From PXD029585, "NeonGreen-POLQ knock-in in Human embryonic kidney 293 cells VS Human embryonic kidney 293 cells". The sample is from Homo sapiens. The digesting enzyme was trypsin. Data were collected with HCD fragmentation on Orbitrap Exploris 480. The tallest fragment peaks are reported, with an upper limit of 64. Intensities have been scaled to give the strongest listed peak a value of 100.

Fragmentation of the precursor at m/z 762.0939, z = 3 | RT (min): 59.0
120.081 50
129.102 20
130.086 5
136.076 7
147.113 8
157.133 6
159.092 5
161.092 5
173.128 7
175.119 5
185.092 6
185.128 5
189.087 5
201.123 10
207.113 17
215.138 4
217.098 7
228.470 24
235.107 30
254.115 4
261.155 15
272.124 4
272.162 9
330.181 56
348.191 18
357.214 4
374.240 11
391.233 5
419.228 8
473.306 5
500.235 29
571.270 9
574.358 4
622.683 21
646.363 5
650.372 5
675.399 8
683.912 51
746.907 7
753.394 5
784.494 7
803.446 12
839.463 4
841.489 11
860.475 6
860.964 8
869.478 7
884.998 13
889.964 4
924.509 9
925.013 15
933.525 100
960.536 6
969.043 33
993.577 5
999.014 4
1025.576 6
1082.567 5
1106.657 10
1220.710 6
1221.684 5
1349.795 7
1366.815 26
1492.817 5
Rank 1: FSIAPSSLDPSNRKPLTVLNK
Match confidence: 99%
Modified residues: none; Molecular formula: C102H170N28O31; Calculated mass: 2283.2587 Da; Precursor error: +0.5 ppm; Cleavages seen: 12 of 20; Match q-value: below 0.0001; Species: Homo sapiens; Observed mass: 2283.260 Da; Residues the ladder does not order: F1-S2, S7-D9, P10-K14, P15-L16
Peak assignments: imm F (120.081), y1-H2O (129.102), y1-NH3 (130.086), y1 (147.113), internal IA-CO (157.133), internal SI-CO (173.128), internal PS (185.092), internal IA (185.128), internal SI (201.123), a2 (207.113), internal LT (215.138), b2-H2O (217.098), b2 (235.107), internal PSS-H2O (254.115), y2 (261.155), internal PSS (272.124), internal SIA (272.162), b3-H2O (330.181), b3 (348.191), y3-NH3 (357.214), y3 (374.240), a4 (391.233), b4 (419.228), y4 (473.306), internal PSSLD (500.235), y5 (574.358), y18³⁺ (646.363), y12-NH3²⁺ (675.399), y12²⁺ (683.912), y7 (784.494), y15²⁺ (841.489), y16²⁺ (884.998), y17-NH3²⁺ (925.013), y17²⁺ (933.525), y18-NH3²⁺ (960.536), y18²⁺ (969.043), y19²⁺ (1025.576), y12-NH3 (1349.795), y12 (1366.815)